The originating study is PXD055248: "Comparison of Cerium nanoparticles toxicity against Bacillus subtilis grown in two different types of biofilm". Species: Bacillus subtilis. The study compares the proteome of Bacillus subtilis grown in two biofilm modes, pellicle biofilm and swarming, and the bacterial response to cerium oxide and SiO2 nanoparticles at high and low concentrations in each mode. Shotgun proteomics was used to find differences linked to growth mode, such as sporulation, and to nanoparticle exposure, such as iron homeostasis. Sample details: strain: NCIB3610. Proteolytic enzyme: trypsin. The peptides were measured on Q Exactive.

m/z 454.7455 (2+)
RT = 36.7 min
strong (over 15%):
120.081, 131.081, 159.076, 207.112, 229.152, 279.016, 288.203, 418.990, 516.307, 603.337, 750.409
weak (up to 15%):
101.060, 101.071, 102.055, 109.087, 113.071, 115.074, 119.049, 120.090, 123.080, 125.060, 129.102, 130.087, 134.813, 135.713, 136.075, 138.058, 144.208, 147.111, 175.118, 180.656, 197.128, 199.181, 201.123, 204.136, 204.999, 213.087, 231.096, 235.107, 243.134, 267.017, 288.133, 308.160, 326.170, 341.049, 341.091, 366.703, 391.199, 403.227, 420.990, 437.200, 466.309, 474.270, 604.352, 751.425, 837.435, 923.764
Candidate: ASFSLDLR (prob. 99%)
Modifications: none
Elemental formula: C40H65N11O13
Theoretical neutral mass: 907.4763 Da
Precursor mass error: +0.1 ppm
Bonds covered: 7 of 7
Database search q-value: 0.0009
From protein: Amidohydrolase AmhX (amhX, P54983)
Protein positions: 237-244
Order not shown by the fragments: none
Marked peaks:
- imm F, 120.081
- y(5), 603.337
- y(2), 288.203
- y(6), 750.409
- SF-CO internal, 207.112
- a(2), 131.081
- b(2), 159.076
- y(4), 516.307
- y(3), 403.227
- y(1), 175.118
- SF internal, 235.107
- y(7), 837.435
- b(3)-H2O, 288.133
- SL internal, 201.123
- y(6)-H2O++, 366.703